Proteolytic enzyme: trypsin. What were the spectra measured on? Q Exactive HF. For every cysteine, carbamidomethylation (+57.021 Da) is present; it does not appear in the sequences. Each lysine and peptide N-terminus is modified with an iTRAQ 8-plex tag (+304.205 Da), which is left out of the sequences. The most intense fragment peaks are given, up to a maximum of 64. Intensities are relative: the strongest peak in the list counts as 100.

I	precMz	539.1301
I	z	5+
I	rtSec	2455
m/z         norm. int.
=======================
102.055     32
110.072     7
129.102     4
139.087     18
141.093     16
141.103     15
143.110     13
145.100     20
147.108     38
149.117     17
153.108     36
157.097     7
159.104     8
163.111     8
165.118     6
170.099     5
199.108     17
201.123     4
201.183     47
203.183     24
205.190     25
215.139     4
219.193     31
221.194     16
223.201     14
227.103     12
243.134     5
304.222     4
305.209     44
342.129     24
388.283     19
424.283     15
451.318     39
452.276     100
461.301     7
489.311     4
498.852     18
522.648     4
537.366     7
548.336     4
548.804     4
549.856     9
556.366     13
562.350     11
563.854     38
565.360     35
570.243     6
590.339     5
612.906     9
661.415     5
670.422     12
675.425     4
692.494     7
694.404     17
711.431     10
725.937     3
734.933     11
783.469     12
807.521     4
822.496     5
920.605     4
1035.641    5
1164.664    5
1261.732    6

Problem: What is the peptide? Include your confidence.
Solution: FIEKPEDLDKLK
P(correct): 0.99

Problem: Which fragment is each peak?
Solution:
ion	m/z
b1	452.28
cleaved tag	305.21
y1	451.32
b4^2	563.85
b2	565.36
imm. E	102.06
internal PED	342.13
y3^2	498.85
b3	694.40
a1	424.28
y4^2	556.37
y8^2	783.47
y6^2	670.42
y7^2	734.93
y5^2	612.91
a2	537.37
y6-18^2	661.42
y8^3	522.65
y7-18^2	725.94

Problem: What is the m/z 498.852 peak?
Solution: The ion observed at m/z 498.852 is y3^2. It represents the last 3 residues (KLK), charge 2+.

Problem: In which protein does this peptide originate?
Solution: glutathione transferase (A0A8C2QXY1), residues 34 to 45; number of other genes with the same peptide: 3.

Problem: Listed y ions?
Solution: y1, y3, y4, y5, y6, y7 and y8.

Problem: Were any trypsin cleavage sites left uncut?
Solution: Total missed: 1 (after K10).